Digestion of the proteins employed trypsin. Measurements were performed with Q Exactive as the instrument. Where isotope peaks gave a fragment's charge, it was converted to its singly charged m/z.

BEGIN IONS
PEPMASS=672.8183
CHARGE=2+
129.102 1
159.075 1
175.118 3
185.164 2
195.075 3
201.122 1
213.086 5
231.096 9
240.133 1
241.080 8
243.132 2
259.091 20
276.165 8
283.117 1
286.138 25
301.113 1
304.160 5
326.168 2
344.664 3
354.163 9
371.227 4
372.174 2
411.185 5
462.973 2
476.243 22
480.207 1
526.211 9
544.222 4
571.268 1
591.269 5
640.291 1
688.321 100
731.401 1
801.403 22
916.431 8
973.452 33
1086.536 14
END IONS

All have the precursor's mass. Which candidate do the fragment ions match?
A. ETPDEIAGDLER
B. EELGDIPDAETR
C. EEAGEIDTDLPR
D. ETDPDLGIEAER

Answer: B, EELGDIPDAETR.

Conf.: confident, 99%
Peaks accounted for: y1 (175.118), internal-PD (213.086), a2 (231.096), b2-18 (241.080), internal-EL (243.132), b2 (259.091), y2 (276.165), internal-LGD (286.138), internal-DIP (326.168), y6^2 (344.664), b3-18 (354.163), b3 (372.174), b4-18 (411.185), y4 (476.243), b5-18 (526.211), b5 (544.222), y5 (591.269), y6 (688.321), y7 (801.403), y8 (916.431), y9 (973.452), y10 (1086.536)